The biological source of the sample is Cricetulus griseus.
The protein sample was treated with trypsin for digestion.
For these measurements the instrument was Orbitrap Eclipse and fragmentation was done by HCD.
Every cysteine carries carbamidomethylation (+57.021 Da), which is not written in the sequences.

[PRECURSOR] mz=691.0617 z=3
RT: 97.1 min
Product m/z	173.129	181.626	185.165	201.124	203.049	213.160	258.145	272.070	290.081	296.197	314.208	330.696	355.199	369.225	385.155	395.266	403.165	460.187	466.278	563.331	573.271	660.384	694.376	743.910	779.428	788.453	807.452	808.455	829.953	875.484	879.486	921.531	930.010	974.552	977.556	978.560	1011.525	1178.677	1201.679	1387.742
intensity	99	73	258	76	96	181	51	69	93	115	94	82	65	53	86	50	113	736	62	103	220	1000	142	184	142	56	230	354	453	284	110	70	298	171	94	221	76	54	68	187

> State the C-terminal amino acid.
Lysine, i.e. K.

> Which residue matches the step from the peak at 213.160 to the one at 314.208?
A gap of 101.048 fits threonine (T), residue mass 101.048.

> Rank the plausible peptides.
VLTVTAVGENLVSALEEAKK (near certain, 99%)

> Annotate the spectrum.
173.13	TV-CO internal
185.17	a2
201.12	TV internal
213.16	b2
258.15	VSA internal
296.20	b3-H2O
314.21	b3
395.27	b4-H2O
694.38	y13^2+
743.91	y14^2+
779.43	y15^2+
788.45	y7
829.95	y16^2+
875.48	y8
879.49	y17^2+
930.01	y18^2+
974.55	y9
977.56	y19-H2O^2+
1178.68	b12-H2O
1201.68	y11
1387.74	y13